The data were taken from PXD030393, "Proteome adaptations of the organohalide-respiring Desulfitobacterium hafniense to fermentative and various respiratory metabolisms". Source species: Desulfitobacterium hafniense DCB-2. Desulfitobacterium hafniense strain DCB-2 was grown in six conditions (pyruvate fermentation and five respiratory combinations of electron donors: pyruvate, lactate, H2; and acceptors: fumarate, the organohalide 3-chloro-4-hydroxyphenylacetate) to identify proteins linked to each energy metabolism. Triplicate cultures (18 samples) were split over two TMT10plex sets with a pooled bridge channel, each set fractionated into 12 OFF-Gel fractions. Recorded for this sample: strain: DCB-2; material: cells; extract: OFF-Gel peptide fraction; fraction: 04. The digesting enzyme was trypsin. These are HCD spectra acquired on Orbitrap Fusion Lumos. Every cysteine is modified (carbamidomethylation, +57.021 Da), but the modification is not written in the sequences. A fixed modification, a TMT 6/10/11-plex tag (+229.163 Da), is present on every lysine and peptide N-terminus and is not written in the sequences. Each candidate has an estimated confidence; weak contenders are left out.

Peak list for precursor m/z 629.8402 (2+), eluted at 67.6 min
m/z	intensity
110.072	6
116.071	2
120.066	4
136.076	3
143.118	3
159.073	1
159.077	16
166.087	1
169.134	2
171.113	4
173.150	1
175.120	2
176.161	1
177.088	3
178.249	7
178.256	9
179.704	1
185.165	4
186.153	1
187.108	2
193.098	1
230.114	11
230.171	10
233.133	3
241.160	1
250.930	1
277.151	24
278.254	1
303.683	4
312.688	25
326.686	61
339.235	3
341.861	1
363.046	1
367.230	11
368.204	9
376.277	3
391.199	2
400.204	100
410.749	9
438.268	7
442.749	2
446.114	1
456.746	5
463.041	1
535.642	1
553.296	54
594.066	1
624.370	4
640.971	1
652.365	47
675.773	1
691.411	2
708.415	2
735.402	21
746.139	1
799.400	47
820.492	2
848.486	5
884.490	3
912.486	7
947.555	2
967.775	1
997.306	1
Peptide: HADVM(ox)IVAGT (0.99)
Elemental formula: C51[13C]4H92N13[15N]O17S | Theoretical neutral mass: 1257.6590 Da | Error: +5.4 ppm | Explained intensity: 65% | Organism: Desulfitobacterium hafniense | Neutral mass: 1257.666 Da | Order taken from the database: V7-A8
Peak labels:
120.07 y_1
177.09 y_2
367.23 b_1
438.27 b_2
553.30 b_3
652.37 b_4
799.40 b_5
400.20 b_5++
912.49 b_6
456.75 b_6++
159.08 y_2-H2O
230.11 y_3-H2O
735.40 b_5-CH4SO
391.20 b_5-H2O++
848.49 b_6-CH4SO
947.56 b_7-CH4SO
339.24 a_1
624.37 a_4
884.49 a_6
143.12 int. VA-CO
171.11 int. VA
110.07 imm H
230.17 intact tag